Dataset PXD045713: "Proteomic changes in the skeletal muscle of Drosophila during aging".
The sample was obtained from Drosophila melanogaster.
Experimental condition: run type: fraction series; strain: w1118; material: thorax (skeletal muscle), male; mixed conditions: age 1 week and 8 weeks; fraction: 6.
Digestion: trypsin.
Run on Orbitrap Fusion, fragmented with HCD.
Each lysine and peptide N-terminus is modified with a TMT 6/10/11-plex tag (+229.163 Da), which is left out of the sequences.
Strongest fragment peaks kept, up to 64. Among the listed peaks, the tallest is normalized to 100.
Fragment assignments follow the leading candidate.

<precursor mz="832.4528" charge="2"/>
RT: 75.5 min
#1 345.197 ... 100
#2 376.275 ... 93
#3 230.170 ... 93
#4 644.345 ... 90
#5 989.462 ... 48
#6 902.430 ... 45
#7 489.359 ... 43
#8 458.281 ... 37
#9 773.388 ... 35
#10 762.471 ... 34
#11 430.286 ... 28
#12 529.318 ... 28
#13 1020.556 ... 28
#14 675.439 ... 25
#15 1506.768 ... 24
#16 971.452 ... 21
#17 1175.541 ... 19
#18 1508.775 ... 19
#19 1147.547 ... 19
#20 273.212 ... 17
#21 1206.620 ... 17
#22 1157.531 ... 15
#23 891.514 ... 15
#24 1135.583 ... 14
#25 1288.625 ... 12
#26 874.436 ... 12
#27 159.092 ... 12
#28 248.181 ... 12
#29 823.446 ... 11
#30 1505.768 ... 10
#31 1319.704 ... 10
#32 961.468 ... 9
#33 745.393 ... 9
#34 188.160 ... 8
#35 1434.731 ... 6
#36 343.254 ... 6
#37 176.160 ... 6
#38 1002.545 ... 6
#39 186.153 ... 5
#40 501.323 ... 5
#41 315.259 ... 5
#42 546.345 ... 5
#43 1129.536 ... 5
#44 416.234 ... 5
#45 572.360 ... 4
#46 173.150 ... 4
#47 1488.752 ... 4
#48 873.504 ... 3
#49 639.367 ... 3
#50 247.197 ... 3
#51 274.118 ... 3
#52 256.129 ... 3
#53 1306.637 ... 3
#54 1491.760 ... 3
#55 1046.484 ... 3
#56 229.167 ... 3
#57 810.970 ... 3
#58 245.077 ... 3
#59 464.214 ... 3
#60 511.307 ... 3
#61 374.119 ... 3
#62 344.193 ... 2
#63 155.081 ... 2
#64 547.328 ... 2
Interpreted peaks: imm W (159.092); whole tag (230.170); int. DE (245.077); int. SW (274.118); b(1) (345.197); int. DEE (374.119); y(1) (376.275); a(2) (430.286); b(2) (458.281); y(2) (489.359); a(3) (501.323); b(3)-H2O (511.307); b(3) (529.318); b(4) (644.345); y(3) (675.439); a(5) (745.393); y(4) (762.471); b(5) (773.388); prec-H2O(2+) (823.446); y(5)-H2O (873.504); a(6) (874.436); y(5) (891.514); b(6) (902.430); a(7) (961.468); b(7)-H2O (971.452); b(7) (989.462); y(6)-H2O (1002.545); y(6) (1020.556); y(7) (1135.583); a(8) (1147.547); b(8)-H2O (1157.531); b(8) (1175.541); y(8) (1206.620); b(9) (1288.625); y(9) (1319.704)
Best match: DIADEESWIK
Chance of being right: 99%
Modified residues: only the fixed ones
Formula: C69[13C]8H120N14[15N]2O24
Calculated monoisotopic mass: 1662.8870 Da
Explained intensity: 84%
Cleavages seen: 9 of 9
Protein match: Spectrin alpha chain (alpha-Spec, P13395)
Residues: 1720-1729
Precursor neutral mass: 1662.891 Da
Order not fixed by the main ion series: none